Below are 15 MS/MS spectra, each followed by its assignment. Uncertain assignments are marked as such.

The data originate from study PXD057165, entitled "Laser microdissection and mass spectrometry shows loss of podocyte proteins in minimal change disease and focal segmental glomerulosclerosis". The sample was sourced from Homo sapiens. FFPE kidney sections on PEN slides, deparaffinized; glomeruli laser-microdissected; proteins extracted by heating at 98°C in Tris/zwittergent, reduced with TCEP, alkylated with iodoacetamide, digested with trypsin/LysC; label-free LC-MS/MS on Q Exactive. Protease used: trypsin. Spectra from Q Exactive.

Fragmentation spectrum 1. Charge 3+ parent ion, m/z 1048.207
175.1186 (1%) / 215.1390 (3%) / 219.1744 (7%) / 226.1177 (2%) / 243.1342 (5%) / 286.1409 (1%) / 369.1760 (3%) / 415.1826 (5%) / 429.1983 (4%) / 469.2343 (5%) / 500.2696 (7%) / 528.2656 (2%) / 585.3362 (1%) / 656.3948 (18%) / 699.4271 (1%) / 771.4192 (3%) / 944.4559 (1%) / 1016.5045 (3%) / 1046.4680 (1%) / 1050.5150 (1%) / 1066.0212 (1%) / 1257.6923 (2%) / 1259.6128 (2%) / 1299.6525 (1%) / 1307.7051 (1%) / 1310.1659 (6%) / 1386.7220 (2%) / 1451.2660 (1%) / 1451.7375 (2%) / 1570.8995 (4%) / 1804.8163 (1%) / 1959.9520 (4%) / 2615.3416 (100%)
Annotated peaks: none
Sequence: unidentified

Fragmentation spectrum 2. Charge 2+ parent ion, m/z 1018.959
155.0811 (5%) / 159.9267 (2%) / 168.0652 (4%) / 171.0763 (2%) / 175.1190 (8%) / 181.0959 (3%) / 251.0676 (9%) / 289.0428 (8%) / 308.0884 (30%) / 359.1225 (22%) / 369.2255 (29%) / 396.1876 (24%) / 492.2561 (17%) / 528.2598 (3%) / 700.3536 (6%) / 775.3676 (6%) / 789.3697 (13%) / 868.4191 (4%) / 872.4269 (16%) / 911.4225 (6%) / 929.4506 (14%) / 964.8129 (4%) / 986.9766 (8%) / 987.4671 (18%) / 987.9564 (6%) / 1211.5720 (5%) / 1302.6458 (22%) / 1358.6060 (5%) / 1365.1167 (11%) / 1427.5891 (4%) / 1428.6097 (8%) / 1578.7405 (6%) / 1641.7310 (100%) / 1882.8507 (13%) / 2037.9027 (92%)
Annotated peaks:
175.1190: y1
492.2561: y4
775.3676: y7
872.4269: y8
929.4506: y9
1211.5720: y12
1358.6060: y13
1641.7310: y16
1882.8507: y19
155.0811: b2
396.1876: b5
171.0763: P[Oxidation]G internal
Sequence: GPP[Oxidation]GAPGEM[Oxidation]GPQGPPGEP[Oxidation]GFR
ID confidence: 35%

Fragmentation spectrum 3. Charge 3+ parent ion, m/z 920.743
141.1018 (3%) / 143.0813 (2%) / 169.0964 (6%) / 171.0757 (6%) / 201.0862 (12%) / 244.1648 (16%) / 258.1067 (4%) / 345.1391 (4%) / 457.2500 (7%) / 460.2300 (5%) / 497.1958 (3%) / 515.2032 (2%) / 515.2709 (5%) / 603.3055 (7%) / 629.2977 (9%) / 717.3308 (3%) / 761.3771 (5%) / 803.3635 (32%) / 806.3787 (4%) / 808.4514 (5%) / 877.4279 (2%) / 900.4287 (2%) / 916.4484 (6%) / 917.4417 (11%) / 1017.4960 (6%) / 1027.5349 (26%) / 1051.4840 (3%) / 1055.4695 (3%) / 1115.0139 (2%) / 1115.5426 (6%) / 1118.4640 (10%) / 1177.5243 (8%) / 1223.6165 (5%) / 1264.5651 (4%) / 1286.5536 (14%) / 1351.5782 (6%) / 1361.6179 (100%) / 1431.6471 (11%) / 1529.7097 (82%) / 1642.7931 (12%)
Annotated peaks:
457.2500: y4
629.2977: y6
803.3635: y8
916.4484: y9
1017.4960: y10
1177.5243: y11
1264.5651: y12
1351.5782: y13
258.1067: b3
345.1391: b4
515.2032: b6-H2O
Sequence: ADASSTPSFQQAFASSC[Carbamidomethyl]TISSN[Deamidated]GPGQR
ID confidence: 85%

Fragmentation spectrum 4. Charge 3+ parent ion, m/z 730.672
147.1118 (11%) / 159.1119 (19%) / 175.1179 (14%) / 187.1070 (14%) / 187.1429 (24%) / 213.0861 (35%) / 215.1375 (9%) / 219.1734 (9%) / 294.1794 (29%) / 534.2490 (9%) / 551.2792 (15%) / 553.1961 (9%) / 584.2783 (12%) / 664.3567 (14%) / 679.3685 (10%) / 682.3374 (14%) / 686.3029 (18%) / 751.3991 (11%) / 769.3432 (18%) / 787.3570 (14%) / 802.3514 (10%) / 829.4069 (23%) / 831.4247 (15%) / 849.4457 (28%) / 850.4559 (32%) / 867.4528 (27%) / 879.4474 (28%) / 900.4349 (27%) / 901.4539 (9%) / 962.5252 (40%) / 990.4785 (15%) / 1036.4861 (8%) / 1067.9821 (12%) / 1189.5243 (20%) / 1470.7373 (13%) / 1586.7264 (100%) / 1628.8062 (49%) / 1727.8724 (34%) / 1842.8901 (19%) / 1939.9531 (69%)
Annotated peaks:
147.1118: y1
682.3374: y6
829.4069: y7
1189.5243: y10
686.3029: b6
787.3570: b7
900.4349: b8
769.3432: b7-H2O
Sequence: REDN[Deamidated]GLTLTC[Carbamidomethyl]EAFSEAFTK
ID confidence: 40%

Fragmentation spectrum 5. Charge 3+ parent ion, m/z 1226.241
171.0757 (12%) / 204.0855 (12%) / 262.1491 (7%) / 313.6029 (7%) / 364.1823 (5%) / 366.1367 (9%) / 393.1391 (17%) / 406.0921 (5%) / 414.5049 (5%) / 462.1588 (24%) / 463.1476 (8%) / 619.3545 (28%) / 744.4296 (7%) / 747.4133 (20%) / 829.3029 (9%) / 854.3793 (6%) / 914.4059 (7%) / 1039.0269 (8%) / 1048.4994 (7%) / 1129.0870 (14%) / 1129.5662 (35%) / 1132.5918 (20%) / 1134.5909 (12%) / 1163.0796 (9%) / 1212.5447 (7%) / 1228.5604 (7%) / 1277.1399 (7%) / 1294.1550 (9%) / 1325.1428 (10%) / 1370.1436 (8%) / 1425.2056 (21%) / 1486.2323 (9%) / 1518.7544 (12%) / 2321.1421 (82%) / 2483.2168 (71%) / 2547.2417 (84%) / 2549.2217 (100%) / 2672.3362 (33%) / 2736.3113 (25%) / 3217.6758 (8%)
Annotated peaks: none
Sequence: no peptide assigned

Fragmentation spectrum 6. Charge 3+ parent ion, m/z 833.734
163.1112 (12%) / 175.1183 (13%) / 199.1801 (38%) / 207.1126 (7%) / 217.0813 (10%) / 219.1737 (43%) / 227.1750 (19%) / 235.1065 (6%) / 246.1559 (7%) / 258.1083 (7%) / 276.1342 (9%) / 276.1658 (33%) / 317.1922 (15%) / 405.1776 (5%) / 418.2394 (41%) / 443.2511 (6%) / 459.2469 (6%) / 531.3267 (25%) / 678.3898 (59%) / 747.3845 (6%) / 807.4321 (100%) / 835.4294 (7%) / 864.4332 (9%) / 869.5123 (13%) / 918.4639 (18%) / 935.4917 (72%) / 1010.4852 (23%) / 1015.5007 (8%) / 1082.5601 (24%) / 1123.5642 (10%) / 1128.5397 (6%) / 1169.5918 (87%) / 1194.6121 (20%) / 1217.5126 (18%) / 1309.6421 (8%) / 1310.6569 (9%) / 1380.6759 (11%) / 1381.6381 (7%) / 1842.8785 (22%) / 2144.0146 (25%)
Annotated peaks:
418.2394: y4
531.3267: y5
678.3898: y6
807.4321: y7
935.4917: y8
1082.5601: y9
1169.5918: y10
1842.8785: y17
227.1750: b2
443.2511: b4
1217.5126: b12
918.4639: y8-NH3
459.2469: y8-H2O(2+)
199.1801: a2
217.0813: SE internal
258.1083: QE internal
276.1342: FQ internal
405.1776: FQE internal
Sequence: LISEVDSDGDGEISFQEFLT[Formyl]AAK
ID confidence: 35%

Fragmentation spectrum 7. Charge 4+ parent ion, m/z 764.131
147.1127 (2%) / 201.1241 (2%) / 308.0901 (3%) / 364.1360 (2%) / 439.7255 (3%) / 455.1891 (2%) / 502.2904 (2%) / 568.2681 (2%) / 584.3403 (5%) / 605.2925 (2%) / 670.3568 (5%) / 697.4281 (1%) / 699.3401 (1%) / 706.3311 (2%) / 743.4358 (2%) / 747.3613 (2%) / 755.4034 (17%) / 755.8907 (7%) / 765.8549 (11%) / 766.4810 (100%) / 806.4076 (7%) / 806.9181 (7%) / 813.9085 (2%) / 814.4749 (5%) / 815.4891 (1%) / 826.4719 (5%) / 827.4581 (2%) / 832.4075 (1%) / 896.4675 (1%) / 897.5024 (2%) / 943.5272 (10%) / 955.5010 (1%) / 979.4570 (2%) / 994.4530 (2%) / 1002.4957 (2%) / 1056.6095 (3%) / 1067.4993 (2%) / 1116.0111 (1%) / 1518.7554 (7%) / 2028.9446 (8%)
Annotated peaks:
147.1127: y1
670.3568: y6
806.4076: y14(2+)
2028.9446: y17
584.3403: b5
697.4281: b6
826.4719: b7
897.5024: b8
201.1241: y4-NH3(2+)
Sequence: E[Methyl]K[Methyl]VAQLEAQC[Carbamidomethyl]QEPC[Carbamidomethyl]KDTVQIHDITGK
ID confidence: 35%

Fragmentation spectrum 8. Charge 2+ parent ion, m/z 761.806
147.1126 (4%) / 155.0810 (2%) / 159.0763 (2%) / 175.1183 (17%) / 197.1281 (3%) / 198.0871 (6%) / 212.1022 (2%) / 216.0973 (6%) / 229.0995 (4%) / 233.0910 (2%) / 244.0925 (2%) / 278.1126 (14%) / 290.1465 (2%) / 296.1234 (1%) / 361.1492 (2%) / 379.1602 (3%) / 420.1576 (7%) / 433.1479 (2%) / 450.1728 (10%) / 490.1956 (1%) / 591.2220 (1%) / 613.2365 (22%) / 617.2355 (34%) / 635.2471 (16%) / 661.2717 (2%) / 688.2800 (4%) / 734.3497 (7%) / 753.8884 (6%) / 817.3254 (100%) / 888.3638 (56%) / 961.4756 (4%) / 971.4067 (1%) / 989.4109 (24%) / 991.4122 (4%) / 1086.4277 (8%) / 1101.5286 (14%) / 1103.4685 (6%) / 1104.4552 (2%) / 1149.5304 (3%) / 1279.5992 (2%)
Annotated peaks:
175.1183: y1
290.1465: y2
450.1728: y3
613.2365: y4
817.3254: y6
888.3638: y7
989.4109: y8
420.1576: b3
635.2471: b5
433.1479: y3-NH3
971.4067: y8-H2O
1086.4277: y9-NH3
617.2355: b5-H2O
688.2800: b6-H2O
229.0995: a2
198.0871: NT-H2O internal
216.0973: NT internal
278.1126: YN internal
361.1492: YNT-H2O internal
379.1602: YNT internal
Sequence: C[Pyro-carbamidomethyl]IYNTAGFYC[Carbamidomethyl]DR
ID confidence: 70%

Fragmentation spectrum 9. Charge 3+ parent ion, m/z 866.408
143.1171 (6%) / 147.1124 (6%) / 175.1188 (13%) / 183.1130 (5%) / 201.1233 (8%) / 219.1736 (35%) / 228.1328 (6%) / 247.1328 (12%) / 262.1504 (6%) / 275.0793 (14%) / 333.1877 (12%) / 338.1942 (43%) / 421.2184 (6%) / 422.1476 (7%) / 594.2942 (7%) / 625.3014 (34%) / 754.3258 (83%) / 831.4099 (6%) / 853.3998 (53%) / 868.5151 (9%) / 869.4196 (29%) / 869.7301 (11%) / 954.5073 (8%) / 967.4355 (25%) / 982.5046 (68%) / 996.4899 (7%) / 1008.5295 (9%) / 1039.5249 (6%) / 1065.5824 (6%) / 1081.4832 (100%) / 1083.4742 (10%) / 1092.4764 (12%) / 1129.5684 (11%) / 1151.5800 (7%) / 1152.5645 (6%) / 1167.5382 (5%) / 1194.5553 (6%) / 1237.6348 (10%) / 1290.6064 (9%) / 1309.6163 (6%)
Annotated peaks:
175.1188: y1
262.1504: y2
333.1877: y3
594.2942: y5
754.3258: y6
853.3998: y7
967.4355: y8
1081.4832: y9
1194.5553: y10
625.3014: b5
869.4196: b7
982.5046: b8
1129.5684: b9
1290.6064: y11-H2O
954.5073: a8
228.1328: NI internal
275.0793: C[Carbamidomethyl]N internal
422.1476: FC[Carbamidomethyl]N internal
Sequence: K[Methyl]FSTM[Oxidation]PFLFC[Carbamidomethyl]NINNVC[Carbamidomethyl]NFASR
ID confidence: 90%

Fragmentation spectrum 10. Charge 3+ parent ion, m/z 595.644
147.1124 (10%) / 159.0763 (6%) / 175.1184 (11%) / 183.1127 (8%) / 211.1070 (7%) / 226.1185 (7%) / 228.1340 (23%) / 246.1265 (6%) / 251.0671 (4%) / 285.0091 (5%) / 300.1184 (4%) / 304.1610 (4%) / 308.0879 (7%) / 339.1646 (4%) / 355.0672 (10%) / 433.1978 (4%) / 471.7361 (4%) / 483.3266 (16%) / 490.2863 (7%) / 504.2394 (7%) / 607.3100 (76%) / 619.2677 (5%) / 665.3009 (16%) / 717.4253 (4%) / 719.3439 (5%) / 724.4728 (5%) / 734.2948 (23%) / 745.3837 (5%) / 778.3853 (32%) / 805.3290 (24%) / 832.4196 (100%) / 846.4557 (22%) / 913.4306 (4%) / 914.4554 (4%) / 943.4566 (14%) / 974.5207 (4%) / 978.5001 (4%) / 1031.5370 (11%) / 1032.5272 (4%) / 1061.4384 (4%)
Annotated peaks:
175.1184: y1
304.1610: y2
433.1978: y3
504.2394: y4
619.2677: y5
734.2948: y6
805.3290: y7
1061.4384: y9
483.3266: b4
724.4728: b6
Sequence: K[Methyl]IQVLQQQADDAEER
ID confidence: 85%

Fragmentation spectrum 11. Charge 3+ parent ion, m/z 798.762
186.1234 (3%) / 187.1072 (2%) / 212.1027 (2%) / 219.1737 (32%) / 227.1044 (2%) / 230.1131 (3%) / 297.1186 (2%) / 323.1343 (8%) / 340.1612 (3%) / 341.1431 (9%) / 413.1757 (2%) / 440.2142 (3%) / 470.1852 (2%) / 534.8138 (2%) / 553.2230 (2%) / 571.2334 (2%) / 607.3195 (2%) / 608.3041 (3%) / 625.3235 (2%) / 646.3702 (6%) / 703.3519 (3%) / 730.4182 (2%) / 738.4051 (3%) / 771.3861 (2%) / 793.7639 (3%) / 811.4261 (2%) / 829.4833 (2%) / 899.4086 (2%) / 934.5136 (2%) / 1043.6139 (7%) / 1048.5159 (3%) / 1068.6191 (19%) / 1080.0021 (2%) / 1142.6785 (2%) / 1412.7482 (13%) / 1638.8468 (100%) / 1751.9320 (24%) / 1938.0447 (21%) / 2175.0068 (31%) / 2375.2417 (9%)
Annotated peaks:
1068.6191: y8
534.8138: y8(2+)
1412.7482: y12
1638.8468: y14
1751.9320: y15
1938.0447: y17
230.1131: b2
212.1027: b2-H2O
340.1612: b3-H2O
341.1431: b3-NH3
440.2142: b4-NH3
625.3235: b6-H2O
738.4051: b7-H2O
187.1072: VS internal
470.1852: PEGGE internal
571.2334: PEGGET internal
Sequence: QTQVSVLPEGGETPLFK[Methyl]QFFK
ID confidence: 30%

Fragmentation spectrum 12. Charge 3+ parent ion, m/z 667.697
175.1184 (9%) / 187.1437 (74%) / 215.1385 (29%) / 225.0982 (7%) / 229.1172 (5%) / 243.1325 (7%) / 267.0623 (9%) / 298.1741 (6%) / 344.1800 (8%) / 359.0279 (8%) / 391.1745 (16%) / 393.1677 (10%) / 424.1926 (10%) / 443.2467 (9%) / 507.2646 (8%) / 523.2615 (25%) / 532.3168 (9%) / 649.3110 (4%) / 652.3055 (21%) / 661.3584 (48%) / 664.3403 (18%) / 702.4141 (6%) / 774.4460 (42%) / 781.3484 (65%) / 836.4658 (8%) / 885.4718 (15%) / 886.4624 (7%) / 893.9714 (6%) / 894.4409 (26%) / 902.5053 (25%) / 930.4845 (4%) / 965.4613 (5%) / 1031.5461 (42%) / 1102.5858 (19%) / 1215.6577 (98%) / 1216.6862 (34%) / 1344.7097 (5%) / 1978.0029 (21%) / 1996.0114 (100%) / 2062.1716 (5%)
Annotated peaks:
702.4141: y6
1215.6577: y11
1344.7097: y12
893.9714: y16(2+)
215.1385: b2
664.3403: y12-NH3(2+)
885.4718: y16-NH3(2+)
298.1741: b3-H2O
187.1437: a2
344.1800: TLE internal
443.2467: TLEV internal
Sequence: TITLEVEPSDTIENVK[Methyl]AK
ID confidence: 30%
Not ruled out: TITLEVEPSDTIE[Methyl]NVKAK, 5%

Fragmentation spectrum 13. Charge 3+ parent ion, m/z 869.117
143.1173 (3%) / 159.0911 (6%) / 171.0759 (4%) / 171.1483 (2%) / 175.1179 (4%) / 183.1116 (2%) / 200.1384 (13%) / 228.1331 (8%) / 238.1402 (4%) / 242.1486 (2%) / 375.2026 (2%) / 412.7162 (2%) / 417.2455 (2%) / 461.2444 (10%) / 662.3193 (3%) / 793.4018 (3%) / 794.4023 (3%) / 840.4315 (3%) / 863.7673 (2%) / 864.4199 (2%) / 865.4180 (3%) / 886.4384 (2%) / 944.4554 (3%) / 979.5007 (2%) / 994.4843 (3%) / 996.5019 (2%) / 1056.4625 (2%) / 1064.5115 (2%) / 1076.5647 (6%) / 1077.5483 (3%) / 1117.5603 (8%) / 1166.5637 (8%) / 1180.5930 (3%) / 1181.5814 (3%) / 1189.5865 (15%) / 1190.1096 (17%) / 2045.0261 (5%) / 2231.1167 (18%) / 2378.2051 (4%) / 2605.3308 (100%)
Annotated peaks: none
Sequence: no confident match

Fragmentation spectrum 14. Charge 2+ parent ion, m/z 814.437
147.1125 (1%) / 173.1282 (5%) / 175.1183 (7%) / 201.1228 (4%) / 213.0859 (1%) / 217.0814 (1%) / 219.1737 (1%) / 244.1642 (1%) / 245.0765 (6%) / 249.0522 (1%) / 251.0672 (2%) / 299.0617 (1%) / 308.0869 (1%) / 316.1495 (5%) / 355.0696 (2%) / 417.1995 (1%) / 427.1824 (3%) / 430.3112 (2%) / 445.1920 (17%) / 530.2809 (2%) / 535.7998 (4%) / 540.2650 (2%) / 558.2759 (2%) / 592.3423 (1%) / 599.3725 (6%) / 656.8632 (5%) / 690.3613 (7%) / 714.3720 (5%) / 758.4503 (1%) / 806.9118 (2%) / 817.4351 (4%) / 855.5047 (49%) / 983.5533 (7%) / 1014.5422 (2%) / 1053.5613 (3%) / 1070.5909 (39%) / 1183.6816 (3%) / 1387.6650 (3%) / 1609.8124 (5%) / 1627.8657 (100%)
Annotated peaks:
175.1183: y1
430.3112: y3
758.4503: y6
855.5047: y7
983.5533: y8
1070.5909: y9
535.7998: y9(2+)
1183.6816: y10
592.3423: y10(2+)
656.8632: y11(2+)
714.3720: y12(2+)
201.1228: b2
316.1495: b3
445.1920: b4
558.2759: b5
1053.5613: y9-NH3
427.1824: b4-H2O
540.2650: b5-H2O
173.1282: a2
417.1995: a4
530.2809: a5
1627.8657: precursor
217.0814: DE-CO internal
245.0765: DE internal
Sequence: SLDEISQPAQELK[Methyl]R
ID confidence: 85%

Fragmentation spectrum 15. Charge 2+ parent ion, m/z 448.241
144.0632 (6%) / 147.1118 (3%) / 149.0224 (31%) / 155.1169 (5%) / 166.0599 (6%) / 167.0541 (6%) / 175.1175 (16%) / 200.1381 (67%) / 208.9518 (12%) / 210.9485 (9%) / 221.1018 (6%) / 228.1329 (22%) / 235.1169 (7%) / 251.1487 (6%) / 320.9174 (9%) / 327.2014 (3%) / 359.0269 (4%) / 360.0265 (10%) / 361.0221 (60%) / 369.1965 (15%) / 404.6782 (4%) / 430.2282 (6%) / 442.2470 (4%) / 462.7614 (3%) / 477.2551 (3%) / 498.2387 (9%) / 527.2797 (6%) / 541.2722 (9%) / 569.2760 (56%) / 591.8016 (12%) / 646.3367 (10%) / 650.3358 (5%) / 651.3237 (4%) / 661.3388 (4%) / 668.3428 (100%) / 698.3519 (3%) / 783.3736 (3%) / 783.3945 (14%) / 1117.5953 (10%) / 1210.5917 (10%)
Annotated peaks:
175.1175: y1
369.1965: y3
498.2387: y4
569.2760: y5
668.3428: y6
228.1329: b2
327.2014: b3
527.2797: b5
650.3358: y6-H2O
200.1381: a2
Sequence: [Carbamidomethyl]-GLVAEGHR
ID confidence: 65%